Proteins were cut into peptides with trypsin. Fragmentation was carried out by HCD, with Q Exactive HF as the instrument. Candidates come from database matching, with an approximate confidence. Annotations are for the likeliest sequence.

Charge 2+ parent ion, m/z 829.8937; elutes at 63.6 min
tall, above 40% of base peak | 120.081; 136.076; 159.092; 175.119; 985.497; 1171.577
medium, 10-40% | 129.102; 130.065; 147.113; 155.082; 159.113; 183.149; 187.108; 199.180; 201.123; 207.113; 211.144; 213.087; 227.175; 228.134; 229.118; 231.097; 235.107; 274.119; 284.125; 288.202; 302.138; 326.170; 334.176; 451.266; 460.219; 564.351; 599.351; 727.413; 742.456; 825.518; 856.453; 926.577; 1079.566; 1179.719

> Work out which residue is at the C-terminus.
R = arginine.

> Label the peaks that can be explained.
175.119 y1 +R
288.202 y2 +L
451.266 y3 +Y
564.351 y4 +I
727.413 y5 +Y
856.453 y6 +E
985.497 y7 +E
1171.577 y8 +W
187.108 b2 +VS
302.138 b3 +D
284.125 b3-H2O
159.113 a2
136.076 imm Y
159.092 imm W

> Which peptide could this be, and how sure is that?
1. VSDWWEEYIYLR (prob. 0.99)

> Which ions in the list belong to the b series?
b2 and b3.